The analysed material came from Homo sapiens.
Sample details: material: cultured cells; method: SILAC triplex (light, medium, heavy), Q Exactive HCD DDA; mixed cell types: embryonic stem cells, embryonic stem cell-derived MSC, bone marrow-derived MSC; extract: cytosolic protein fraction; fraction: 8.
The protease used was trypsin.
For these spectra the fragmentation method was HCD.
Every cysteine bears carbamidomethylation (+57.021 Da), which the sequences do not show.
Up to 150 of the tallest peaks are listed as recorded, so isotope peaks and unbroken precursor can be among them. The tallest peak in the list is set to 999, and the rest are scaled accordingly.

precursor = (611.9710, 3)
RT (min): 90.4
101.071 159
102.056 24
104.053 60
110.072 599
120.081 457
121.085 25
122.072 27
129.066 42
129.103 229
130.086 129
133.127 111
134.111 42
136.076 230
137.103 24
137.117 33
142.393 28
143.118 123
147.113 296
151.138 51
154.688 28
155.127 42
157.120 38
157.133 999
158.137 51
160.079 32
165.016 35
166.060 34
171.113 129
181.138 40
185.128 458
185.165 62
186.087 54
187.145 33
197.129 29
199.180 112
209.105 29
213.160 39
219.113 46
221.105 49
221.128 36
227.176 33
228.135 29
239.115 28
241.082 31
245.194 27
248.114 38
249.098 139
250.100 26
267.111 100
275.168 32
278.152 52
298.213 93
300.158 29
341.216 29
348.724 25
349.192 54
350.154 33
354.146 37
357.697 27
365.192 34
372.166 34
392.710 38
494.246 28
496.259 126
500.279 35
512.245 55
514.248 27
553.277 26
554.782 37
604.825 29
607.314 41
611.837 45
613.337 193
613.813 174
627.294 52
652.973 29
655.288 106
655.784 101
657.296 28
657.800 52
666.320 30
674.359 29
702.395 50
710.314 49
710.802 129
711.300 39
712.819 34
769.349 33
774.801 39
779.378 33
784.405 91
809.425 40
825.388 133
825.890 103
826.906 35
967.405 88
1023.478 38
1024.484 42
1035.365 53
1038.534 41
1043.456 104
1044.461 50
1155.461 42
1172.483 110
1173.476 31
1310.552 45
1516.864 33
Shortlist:
  ALLVQHESSNQMFAMK	high
Monoisotopic mass: 1832.8913 Da
Mass error: -0.1 ppm
Explained intensity: 62%
Assigned peaks: [(101.071, "immonium Q"), (102.056, "immonium E"), (104.053, "immonium M"), (110.072, "immonium H"), (120.081, "immonium F"), (121.085, "immonium F 13C"), (129.103, "y1-H2O"), (130.086, "y1-NH3"), (147.113, "y1"), (157.133, "a2"), (158.137, "a2 13C"), (185.128, "b2"), (185.165, "int. LV-CO"), (199.180, "int. LL-CO"), (213.160, "int. LV"), (219.113, "int. FA"), (227.176, "int. LL"), (228.135, "int. VQ"), (239.115, "int. HE-CO"), (249.098, "int. HE-H2O"), (250.100, "int. HE-H2O 13C"), (267.111, "int. HE"), (278.152, "y2"), (298.213, "b3"), (341.216, "int. LVQ"), (349.192, "y3"), (350.154, "int. MFA"), (365.192, "int. VQH"), (496.259, "y4"), (627.294, "y5"), (655.288, "y11^2"), (655.784, "y11^2 13C"), (710.314, "y12-H2O^2"), (710.802, "y12-NH3^2"), (711.300, "y12-NH3^2 13C"), (825.388, "y14^2"), (825.890, "y14^2 13C"), (1043.456, "y9"), (1044.461, "y9 13C"), (1155.461, "y10-NH3")]